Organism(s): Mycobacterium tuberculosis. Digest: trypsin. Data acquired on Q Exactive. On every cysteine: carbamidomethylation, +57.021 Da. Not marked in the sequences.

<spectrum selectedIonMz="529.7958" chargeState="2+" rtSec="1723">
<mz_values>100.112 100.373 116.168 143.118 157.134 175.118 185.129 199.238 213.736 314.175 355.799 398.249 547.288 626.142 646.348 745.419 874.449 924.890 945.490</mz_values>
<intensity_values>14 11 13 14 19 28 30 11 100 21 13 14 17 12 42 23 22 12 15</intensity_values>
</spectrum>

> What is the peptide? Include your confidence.
- IAEVVSGIDR (0.99)

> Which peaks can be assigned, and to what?
a2 = 157.134, y1 = 175.118, b2 = 185.129, b3 = 314.175, y5 = 547.288, y6 = 646.348, y7 = 745.419, y8 = 874.449, y9 = 945.490

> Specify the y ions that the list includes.
y1, y5, y6, y7, y8 and y9.

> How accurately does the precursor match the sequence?
The calculated m/z equals 529.7957; accordingly, the error equals +0.3 ppm.

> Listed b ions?
b2 and b3.